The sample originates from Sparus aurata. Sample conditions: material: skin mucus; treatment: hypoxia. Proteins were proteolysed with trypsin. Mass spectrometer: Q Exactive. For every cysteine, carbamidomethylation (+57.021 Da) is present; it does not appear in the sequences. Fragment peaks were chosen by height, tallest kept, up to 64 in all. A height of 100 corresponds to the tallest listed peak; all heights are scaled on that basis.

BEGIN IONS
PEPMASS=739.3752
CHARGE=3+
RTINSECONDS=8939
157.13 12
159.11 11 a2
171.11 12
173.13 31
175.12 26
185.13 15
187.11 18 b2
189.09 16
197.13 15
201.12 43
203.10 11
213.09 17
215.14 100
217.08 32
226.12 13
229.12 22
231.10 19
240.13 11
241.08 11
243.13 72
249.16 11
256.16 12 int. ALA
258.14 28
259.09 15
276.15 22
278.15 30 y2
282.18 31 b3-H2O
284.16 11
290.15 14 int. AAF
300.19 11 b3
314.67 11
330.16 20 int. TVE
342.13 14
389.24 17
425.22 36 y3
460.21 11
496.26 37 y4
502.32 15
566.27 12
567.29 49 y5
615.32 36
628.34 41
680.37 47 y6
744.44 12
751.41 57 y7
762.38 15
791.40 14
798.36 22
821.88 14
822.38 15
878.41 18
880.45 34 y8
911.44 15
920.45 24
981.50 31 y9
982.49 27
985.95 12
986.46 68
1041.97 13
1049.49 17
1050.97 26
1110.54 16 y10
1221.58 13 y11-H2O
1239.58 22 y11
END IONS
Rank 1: VSLYNSITVEETEALAAFMK
How sure: 99%
Alternative assignments: none
PTMs: none
Protein match: Phosphoserine aminotransferase (PSAT1, A0A671XPG8)
Position in protein: 342-361
Species: Sparus aurata
Precursor neutral mass: 2215.104 Da
Order not shown by the fragments: V1-S2, Y4-V9, M19-K20